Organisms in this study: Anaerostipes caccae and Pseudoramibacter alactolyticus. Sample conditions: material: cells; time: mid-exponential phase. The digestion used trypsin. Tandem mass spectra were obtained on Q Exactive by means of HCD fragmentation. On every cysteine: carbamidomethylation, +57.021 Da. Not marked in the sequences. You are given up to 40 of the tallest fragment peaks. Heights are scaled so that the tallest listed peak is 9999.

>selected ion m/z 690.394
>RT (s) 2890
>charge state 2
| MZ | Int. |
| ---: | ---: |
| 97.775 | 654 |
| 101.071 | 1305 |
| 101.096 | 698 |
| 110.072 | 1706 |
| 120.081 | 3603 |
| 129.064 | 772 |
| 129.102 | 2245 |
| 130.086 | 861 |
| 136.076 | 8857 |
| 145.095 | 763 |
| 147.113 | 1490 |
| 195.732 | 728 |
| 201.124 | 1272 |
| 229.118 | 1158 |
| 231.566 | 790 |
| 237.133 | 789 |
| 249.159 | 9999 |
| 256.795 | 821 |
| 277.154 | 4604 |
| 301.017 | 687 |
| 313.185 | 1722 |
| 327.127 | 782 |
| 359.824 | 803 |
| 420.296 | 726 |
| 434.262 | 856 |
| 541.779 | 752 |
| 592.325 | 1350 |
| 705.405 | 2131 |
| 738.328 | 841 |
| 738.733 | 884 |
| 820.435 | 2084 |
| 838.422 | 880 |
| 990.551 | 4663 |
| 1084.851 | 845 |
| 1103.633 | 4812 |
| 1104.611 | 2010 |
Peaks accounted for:
147.113 y1 +K
434.262 y4 +SSI
592.325 y6 +GT
705.405 y7 +L
820.435 y8 +D
990.551 y10 +GL
1103.633 y11 +L
277.154 b2 +YI
129.102 y1-H2O
130.086 y1-NH3
249.159 a2
201.124 internal SI
229.118 internal LD
136.076 Imm-Y
Proposed peptide: YILGLDLGTSSIK (99%)
Formula: C63H106N14O20
Calculated monoisotopic mass: 1378.7708 Da
Intensity explained: 66%
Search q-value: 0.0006
Protein: Xylulose kinase (xylB, E6ME90)
Precursor neutral mass: 1378.773 Da
Order not shown by the fragments: Y1-I2, G4-L5, G8-T9, S10-I12